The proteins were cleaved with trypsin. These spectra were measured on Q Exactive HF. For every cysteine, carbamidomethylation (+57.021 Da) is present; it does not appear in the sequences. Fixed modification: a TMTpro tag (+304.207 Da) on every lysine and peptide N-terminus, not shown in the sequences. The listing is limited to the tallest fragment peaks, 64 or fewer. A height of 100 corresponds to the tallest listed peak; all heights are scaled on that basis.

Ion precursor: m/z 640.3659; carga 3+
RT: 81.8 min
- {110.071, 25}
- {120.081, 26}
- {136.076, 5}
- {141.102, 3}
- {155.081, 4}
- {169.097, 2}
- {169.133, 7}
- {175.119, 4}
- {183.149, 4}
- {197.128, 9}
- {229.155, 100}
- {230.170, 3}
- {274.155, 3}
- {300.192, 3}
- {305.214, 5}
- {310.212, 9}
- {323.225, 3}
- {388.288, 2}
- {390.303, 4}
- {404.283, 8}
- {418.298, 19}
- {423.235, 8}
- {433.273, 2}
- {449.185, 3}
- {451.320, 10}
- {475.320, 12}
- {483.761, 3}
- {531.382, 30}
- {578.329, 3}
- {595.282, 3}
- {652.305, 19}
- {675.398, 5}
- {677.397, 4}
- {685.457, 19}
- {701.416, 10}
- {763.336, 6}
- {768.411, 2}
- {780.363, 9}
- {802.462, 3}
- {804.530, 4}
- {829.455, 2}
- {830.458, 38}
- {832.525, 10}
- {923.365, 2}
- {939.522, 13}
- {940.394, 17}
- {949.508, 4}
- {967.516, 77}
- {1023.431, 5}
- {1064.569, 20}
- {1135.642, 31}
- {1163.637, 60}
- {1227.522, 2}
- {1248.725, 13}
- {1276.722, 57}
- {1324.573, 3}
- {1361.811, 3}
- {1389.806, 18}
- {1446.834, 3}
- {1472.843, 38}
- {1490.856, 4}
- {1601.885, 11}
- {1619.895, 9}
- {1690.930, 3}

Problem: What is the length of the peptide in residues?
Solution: 15 residues.

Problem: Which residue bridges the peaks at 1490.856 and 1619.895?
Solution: A residue mass of 129.043, that of glutamate (E), matches the observed gap of 129.039.

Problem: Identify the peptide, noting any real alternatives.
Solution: VAPEEHPVLLTEAPL - 99%

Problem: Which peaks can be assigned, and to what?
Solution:
m/z 110.07: H immonium
m/z 141.10: AP-CO internal
m/z 169.10: AP internal
m/z 169.13: PV-CO internal
m/z 197.13: PV internal
m/z 229.16: y2+
m/z 300.19: y3+
m/z 305.21: intact tag
m/z 310.21: PVL internal
m/z 404.28: b1+
m/z 475.32: b2+
m/z 701.42: b4+
m/z 802.46: a5+
m/z 830.46: b5+
m/z 939.52: a6+
m/z 949.51: b6-H2O+
m/z 967.52: b6+
m/z 1064.57: b7+
m/z 1135.64: a8+
m/z 1163.64: b8+
m/z 1248.73: a9+
m/z 1276.72: b9+
m/z 1361.81: a10+
m/z 1389.81: b10+
m/z 1472.84: b11-H2O+
m/z 1490.86: b11+
m/z 1601.89: b12-H2O+
m/z 1619.90: b12+
m/z 1690.93: b13+

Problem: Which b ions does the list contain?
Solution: b1, b2, b4, b5, b6, b7, b8, b9, b10, b11, b12 and b13.

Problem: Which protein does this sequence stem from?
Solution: Actin, cytoplasmic 2 (Actg1, P63259), residues 96 to 110; it is shared, with other genes numbering 6.

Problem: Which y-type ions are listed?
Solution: y2 and y3.

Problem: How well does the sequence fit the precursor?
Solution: The calculated m/z equals 640.3651; accordingly, the error equals +1.2 ppm.